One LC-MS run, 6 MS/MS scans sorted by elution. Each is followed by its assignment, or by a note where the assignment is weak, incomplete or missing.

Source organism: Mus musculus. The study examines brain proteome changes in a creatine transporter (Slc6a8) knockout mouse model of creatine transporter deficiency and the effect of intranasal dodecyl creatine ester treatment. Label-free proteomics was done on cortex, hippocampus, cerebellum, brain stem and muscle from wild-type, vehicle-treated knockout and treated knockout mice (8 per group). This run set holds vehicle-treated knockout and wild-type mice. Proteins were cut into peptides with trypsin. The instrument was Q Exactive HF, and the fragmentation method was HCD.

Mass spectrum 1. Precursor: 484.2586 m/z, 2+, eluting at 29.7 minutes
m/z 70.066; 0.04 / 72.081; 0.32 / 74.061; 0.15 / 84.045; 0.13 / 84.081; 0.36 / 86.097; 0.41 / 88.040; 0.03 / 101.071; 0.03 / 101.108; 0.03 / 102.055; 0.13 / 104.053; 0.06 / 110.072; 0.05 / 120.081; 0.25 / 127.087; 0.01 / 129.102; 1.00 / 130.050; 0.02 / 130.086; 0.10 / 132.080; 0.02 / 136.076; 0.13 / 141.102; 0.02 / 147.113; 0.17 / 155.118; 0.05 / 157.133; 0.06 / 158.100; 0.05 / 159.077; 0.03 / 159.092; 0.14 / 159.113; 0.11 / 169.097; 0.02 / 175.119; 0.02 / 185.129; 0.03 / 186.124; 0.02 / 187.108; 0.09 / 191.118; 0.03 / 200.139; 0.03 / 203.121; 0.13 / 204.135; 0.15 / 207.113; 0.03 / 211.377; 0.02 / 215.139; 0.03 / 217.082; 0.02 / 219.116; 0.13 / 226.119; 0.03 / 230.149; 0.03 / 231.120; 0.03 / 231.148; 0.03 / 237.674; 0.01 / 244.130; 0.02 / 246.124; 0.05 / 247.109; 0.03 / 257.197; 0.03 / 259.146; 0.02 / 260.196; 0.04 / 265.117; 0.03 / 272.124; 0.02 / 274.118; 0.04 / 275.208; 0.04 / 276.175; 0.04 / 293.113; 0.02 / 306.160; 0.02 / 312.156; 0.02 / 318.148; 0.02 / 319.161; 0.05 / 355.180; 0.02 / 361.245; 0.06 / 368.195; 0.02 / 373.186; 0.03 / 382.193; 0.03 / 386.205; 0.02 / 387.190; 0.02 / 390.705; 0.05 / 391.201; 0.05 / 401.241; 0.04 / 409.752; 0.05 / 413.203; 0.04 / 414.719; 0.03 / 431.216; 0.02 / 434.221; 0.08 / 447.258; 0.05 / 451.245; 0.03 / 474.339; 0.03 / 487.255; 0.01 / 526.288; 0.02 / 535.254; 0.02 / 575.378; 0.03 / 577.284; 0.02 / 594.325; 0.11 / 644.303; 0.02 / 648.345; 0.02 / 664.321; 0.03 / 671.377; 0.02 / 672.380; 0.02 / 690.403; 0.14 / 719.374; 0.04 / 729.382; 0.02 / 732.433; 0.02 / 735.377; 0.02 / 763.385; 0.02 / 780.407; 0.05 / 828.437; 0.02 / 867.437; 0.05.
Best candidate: VSWFKDGK isolated at M+1
Match confidence: 99%
Alternative assignments: n/a
PTMs: none
Molecular formula: C46H67N11O12
Calculated monoisotopic mass: 965.4971 Da
Intensity explained: 51%
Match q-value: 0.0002
Stretches of unproven order: none
Interpreted peaks: y1-H2O (129.10); imm K-NH3 (84.08); imm V (72.08); imm F (120.08); y1 (147.11); y2 (204.14); imm W (159.09); a2 (159.11); y5 (594.33); y1-NH3 (130.09); b2 (187.11); y7 2+ (434.22); y6 (780.41); y4 (447.26); y3 (319.16); y6 2+ (390.71); y7 (867.44); b6 2+ (382.19); imm D (88.04); b3 (373.19); imm K (101.11); b3-H2O (355.18); y2-H2O (186.12); b5 (648.35); b6 (763.39); b2-H2O (169.10)

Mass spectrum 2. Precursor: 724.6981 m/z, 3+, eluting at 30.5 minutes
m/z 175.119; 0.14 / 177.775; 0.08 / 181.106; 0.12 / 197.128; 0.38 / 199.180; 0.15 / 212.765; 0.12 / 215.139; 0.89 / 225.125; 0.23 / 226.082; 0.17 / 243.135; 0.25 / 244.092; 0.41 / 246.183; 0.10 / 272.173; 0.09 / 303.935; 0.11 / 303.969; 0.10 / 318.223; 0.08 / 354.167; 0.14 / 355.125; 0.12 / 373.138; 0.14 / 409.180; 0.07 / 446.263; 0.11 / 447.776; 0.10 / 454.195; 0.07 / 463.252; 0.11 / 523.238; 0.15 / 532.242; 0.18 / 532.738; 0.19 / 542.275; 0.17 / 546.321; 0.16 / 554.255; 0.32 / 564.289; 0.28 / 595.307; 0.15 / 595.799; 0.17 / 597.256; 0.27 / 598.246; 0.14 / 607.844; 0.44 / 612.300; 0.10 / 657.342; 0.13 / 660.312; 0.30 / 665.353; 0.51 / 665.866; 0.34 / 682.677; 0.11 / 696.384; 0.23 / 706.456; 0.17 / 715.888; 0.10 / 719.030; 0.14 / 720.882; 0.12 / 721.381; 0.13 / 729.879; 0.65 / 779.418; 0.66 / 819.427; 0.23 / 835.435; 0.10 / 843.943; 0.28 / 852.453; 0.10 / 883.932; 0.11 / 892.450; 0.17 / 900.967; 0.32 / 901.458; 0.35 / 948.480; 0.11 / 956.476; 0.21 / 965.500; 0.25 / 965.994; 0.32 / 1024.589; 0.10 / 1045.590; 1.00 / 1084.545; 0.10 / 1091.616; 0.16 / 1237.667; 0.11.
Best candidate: ELENEVEN[Deamidated]EQKRNIEAVK
Match confidence: 75%
Alternative assignments: ELENEVENEQKRN[Deamidated]IEAVK, probability 20%
Interpreted peaks for the first candidate: a2 (215.14); y13 2+ (779.42); y12 2+ (729.88); y11 2+ (665.35); y10 2+ (607.84); internal EN (244.09); y15 2+ (900.97); y14 2+ (843.94); b5-H2O (597.26); b2 (243.14); b2-H2O (225.13); y16-H2O 2+ (956.48); y15-NH3 2+ (892.45); internal EN-H2O (226.08); b5-NH3 (598.25); b3-H2O (354.17); parent-NH3 3+ (719.03); internal ENE (373.14); y12-NH3 2+ (721.38); y12-H2O 2+ (720.88); internal ENE-H2O (355.13); y4 (446.26); y14-NH3 2+ (835.44); y2 (246.18)

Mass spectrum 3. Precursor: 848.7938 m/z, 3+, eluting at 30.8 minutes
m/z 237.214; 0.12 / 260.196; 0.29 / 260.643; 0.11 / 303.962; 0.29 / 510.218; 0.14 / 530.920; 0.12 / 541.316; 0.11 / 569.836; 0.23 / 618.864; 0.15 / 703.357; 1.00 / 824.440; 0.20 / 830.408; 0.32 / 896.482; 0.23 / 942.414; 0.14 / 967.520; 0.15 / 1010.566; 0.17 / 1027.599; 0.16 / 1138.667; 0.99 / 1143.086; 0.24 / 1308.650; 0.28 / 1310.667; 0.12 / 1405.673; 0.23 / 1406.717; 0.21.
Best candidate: KKLRPGSGGEKPPDEAPFTYQLK isolated at M+1
Match confidence: 90%
Alternative assignments: n/a
PTMs: none
Molecular formula: C115H183N31O34
Calculated monoisotopic mass: 2542.3544 Da
Intensity explained: 61%
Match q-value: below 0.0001
Stretches of unproven order: K1-E10, P13-E15, P17-Q21, L22-K23
Interpreted peaks: y12 2+ (703.36); b11 (1138.67); y2 (260.20); y11 (1308.65); y7 (896.48); b11 2+ (569.84); b16 2+ (824.44); b10 (1010.57); y8 (967.52); internal PPDEA (510.22)

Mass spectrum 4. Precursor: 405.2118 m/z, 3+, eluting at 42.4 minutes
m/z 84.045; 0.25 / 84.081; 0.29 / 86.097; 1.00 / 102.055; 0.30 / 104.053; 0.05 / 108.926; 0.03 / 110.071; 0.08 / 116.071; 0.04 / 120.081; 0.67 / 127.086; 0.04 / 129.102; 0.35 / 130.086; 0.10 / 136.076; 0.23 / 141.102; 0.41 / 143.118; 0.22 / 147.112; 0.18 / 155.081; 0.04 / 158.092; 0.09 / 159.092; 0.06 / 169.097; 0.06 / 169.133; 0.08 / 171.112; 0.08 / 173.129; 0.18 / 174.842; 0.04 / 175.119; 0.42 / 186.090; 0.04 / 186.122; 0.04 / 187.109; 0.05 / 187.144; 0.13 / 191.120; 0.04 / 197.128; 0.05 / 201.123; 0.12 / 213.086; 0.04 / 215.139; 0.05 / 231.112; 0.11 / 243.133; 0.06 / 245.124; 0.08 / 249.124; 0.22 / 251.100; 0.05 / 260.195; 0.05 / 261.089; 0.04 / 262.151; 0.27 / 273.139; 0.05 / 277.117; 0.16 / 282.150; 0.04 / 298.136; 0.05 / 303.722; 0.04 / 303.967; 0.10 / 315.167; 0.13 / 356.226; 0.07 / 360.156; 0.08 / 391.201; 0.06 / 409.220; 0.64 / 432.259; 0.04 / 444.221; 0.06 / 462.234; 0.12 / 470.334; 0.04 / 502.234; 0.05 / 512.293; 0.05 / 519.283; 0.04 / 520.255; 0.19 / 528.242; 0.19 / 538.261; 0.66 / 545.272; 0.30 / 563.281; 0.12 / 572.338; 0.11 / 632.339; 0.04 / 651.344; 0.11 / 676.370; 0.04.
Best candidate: K[Carbamidomethyl]EFTLEFSR
Match confidence: 50%
Alternative assignments: KE[Carbamidomethyl]FTLEFSR, probability 25%; anything else, probability 25%
Interpreted peaks for the first candidate: imm L/I (86.10); imm F (120.08); y4 (538.26); y3 (409.22); y1 (175.12); imm E (102.06); b4-H2O (545.27); y2 (262.15); imm E-H2O (84.05); internal FT (249.12); b8 2+ (520.26); internal EF (277.12); internal TL-CO (187.14); b2 (315.17); b4 (563.28); b3 (462.23); y5 (651.34); internal FT-H2O (231.11); y1-NH3 (158.09); y2-NH3 (245.12); b3-H2O (444.22); internal LE (243.13); internal TL (215.14); internal TL-H2O (197.13); b4-H2O 2+ (273.14); b2-NH3 (298.14); b5 (676.37)

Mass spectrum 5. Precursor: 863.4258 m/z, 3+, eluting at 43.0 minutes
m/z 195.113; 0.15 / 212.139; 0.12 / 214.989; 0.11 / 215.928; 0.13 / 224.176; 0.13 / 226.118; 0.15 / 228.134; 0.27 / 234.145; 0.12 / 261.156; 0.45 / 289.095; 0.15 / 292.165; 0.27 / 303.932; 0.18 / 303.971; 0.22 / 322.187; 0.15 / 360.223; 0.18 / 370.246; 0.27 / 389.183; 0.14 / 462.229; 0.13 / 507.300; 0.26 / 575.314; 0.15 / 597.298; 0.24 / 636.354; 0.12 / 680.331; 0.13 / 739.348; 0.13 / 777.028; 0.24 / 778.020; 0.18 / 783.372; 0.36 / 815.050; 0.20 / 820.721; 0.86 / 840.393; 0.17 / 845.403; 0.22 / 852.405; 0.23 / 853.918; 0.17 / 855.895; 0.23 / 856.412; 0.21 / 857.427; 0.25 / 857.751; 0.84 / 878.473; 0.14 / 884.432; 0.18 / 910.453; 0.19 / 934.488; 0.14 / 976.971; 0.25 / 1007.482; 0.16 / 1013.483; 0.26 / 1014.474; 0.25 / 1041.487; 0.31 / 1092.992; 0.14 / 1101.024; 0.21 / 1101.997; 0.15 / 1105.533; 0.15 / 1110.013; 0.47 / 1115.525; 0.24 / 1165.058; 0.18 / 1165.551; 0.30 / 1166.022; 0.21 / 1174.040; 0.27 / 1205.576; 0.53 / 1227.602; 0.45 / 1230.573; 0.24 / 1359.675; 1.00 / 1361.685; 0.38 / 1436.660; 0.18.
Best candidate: KIQHELEEAEERADIAESQVNK with a sodium ion in place of a proton (+21.982 Da); the site is not settled
Match confidence: 20%
Alternative assignments: KLQHELEEAEERADIAESQVNK with a sodium ion in place of a proton (+21.982 Da) (unlocalised), probability 20%; anything else, probability 60%
Interpreted peaks for the first candidate: y12 (1359.68); y21 3+ (820.72); parent-NH3 3+ (857.75); y19 2+ (1110.01); y2 (261.16); y18 2+ (1041.49); y20-NH3 2+ (1165.55); b3 (370.25); y20 2+ (1174.04); internal QV (228.13); b4 (507.30); y17 2+ (976.97); parent-H2O 3+ (857.43); y21 2+ (1230.57); y15 2+ (855.90); y19-H2O 2+ (1101.02); y3 (360.22); y20-H2O 2+ (1165.06); b17 2+ (1007.48); y5 (575.31); b7 (878.47); b2-H2O (224.18); b5 (636.35)

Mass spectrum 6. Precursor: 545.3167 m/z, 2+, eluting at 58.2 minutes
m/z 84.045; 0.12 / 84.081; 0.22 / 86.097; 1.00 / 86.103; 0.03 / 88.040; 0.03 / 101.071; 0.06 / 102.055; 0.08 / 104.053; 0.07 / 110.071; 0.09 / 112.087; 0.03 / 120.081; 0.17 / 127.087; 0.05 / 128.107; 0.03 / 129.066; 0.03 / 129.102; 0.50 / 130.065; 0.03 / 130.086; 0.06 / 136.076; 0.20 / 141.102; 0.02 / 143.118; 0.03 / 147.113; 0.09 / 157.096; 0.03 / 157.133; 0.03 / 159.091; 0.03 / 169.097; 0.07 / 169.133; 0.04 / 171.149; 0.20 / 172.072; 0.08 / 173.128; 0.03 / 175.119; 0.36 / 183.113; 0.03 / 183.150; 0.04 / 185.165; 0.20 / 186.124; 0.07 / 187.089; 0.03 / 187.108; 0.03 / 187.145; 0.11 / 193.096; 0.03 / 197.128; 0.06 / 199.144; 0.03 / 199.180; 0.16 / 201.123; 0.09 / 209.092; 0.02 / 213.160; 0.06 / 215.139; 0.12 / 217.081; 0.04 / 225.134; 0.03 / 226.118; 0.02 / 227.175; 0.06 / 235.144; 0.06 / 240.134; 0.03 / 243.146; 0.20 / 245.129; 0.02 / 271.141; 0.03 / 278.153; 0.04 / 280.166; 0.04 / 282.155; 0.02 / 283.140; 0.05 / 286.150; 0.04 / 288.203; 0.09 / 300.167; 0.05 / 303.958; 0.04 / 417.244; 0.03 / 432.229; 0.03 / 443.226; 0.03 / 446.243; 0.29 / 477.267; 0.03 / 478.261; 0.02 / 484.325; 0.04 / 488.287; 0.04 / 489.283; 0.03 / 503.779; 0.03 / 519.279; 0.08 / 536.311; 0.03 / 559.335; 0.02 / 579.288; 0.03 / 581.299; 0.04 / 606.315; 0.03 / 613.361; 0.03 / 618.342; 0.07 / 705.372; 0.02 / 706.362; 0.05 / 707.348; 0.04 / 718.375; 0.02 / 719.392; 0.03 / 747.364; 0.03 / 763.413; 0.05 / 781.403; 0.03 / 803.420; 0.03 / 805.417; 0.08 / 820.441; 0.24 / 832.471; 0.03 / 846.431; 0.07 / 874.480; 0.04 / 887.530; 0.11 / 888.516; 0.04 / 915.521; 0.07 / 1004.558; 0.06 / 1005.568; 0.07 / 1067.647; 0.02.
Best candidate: no confident match